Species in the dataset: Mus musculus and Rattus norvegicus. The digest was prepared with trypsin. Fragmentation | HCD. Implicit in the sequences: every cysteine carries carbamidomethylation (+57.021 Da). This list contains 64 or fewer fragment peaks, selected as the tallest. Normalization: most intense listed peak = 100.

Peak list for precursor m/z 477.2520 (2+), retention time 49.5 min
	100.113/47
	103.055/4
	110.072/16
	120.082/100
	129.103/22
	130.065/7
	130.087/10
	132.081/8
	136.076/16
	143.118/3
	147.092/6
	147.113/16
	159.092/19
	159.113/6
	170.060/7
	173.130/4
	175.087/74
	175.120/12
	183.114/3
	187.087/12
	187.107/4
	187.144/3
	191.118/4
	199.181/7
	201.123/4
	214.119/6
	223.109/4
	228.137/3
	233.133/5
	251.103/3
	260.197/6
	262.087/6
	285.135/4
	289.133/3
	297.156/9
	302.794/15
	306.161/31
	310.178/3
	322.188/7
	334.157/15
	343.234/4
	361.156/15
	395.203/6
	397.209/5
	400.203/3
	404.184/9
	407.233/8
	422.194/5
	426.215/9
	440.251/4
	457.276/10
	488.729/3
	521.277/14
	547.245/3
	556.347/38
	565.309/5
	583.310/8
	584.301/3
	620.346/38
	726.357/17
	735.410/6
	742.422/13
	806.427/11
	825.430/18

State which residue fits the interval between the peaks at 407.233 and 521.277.
The match is asparagine (N): gap 114.044, residue mass 114.043.

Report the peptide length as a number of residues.
7 residues.

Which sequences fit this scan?
FWVNM[Oxidation]IK
Confidence: 0.99

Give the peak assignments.
120.082: immonium F; 620.346: y5; 556.347: y5-CH4SO; 306.161: a2; 129.103: y1-H2O; 159.092: immonium W; 147.113: y1; 361.156: internal VNM[Oxidation]; 334.157: b2; 521.277: y4; 742.422: y6-CH4SO; 806.427: y6; 457.276: y4-CH4SO; 130.087: y1-NH3; 407.233: y3; 395.203: y6-NH3²⁺; 260.197: y2; 343.234: y3-CH4SO; 400.203: internal WVN